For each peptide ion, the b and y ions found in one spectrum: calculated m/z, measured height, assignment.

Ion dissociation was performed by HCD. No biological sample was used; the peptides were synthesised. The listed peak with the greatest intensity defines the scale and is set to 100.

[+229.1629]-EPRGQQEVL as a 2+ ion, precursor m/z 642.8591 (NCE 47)
132.102 10 y1
231.170 9 y2
335.198 14 b4++
359.213 100 b1
360.213 10 y3
399.227 9 b5++
456.266 14 b2
463.256 16 b6++
463.756 7 y8++
527.778 26 b7++
577.312 2 b8++
669.388 20 b4
797.447 9 b5
829.453 2 y7
925.505 3 b6
926.505 52 y8
1054.548 3 b7

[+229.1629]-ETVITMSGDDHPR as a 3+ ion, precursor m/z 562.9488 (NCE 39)
175.119 30 y1
205.119 2 y3++
262.632 2 y4++
272.172 28 y2
348.657 5 y6++
359.213 10 b1
392.173 5 y7++
409.231 57 y3
457.693 1 y8++
460.260 46 b2
524.258 21 y4
559.329 100 b3
639.284 6 y5
672.413 41 b4
696.306 18 y6
773.461 21 b5
783.338 41 y7
914.378 13 y8
1015.426 9 y9
1128.510 1 y10

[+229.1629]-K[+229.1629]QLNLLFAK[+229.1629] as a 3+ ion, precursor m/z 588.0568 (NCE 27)
297.694 1 y3++
358.247 5 b2++
376.276 12 y1
414.789 15 b3++
447.313 19 y2
471.810 20 b4++
528.352 48 b5++
584.895 100 b6++
594.381 51 y3
658.429 21 b7++
693.947 8 b8++
707.465 19 y4
820.549 3 y5
934.592 5 y6
1168.782 2 b6

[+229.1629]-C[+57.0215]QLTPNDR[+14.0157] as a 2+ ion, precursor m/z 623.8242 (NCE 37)
189.135 100 y1
304.162 6 y2
390.201 18 b1
515.257 21 y4
518.259 34 b2
616.305 22 y5
631.344 23 b3
729.389 9 y6
732.391 51 b4
857.448 9 y7
1058.514 26 b7

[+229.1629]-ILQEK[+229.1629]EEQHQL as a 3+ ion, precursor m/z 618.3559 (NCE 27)
260.160 31 y2
343.254 4 b1
397.219 27 y3
525.278 12 y4
535.852 8 b5++
570.814 8 y7++
600.374 27 b6++
654.321 4 y5
664.895 58 b7++
728.924 96 b8++
755.907 4 y10++
797.454 100 b9++

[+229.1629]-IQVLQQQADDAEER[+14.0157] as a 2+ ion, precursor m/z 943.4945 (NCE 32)
189.135 59 y1
318.177 67 y2
343.254 83 b1
447.220 4 y3
471.313 89 b2
518.257 100 y4
570.381 75 b3
633.284 67 y5
683.465 59 b4
748.311 11 y6
772.371 1 y13++
811.524 44 b5
819.348 18 y7
939.582 27 b6
947.406 19 y8
1067.641 15 b7
1075.465 19 y9
1138.678 8 b8
1203.524 22 y10
1253.705 23 b9
1316.608 35 y11
1368.732 28 b10
1415.676 19 y12
1439.769 5 b11
1543.735 29 y13
1568.812 13 b12
1697.854 9 b13

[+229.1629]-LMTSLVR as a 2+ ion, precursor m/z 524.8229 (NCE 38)
175.119 100 y1
274.187 2 y2
343.254 9 b1
474.295 6 b2
575.342 12 b3
662.374 17 b4
706.392 6 y6
775.459 14 b5

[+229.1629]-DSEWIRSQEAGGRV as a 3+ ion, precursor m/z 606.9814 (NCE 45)
118.086 4 y1
274.187 2 y2
331.209 2 y3
345.197 23 b1
388.230 8 y4
432.229 20 b2
459.267 21 y5
508.772 10 b6++
552.288 3 b7++
561.272 100 b3
588.310 11 y6
616.317 8 b8++
629.836 3 y11++
680.838 23 b9++
716.369 12 y7
737.873 9 y13++
744.868 8 b11++
747.351 56 b4
773.378 13 b12++
803.401 21 y8
860.435 14 b5

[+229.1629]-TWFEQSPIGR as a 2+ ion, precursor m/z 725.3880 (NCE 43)
175.119 84 y1
232.140 24 y2
331.218 100 b1
345.224 3 y3
442.277 53 y4
517.297 58 b2
529.309 25 y5
657.368 34 y6
664.366 53 b3
786.410 15 y7
793.408 49 b4
921.467 24 b5
933.479 20 y8
1008.499 18 b6
1119.558 15 y9